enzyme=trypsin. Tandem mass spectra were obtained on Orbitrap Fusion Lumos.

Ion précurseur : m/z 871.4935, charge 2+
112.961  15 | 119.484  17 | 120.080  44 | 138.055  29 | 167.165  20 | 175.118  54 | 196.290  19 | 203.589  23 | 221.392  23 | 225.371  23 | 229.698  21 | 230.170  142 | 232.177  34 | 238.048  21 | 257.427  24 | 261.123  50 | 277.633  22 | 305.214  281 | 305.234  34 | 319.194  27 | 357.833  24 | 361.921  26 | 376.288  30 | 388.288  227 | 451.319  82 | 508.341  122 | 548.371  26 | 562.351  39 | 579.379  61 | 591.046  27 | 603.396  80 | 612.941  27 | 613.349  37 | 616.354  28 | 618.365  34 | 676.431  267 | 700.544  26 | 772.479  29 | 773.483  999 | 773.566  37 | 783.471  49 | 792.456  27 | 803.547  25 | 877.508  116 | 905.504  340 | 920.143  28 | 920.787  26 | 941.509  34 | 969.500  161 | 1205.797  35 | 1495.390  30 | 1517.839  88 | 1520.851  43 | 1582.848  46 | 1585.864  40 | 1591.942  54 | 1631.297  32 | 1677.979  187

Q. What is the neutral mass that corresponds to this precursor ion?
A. M = (m/z − 1.00728) × 2 = 1740.972 Da.

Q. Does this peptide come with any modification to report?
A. Yes. What should be reported: acetylation on the N-terminus, oxidation on M3, a TMTpro tag on K5 and a TMTpro tag on K10.

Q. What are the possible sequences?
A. (+42.01)-AFM(+15.99)EK(+304.21)PPAGK(+304.21) - very high

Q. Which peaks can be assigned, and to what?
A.
| m/z | ion |
|---|---|
| 120.080 | immonium F |
| 261.123 | b2 |
| 305.214 | tag ion |
| 451.319 | y1 |
| 508.341 | y2 |
| 562.351 | y3-NH3 |
| 579.379 | y3 |
| 603.396 | y6^2+ |
| 676.431 | y4 |
| 773.483 | y5 |
| 905.504 | b5-CH4SO |
| 941.509 | a5 |
| 969.500 | b5 |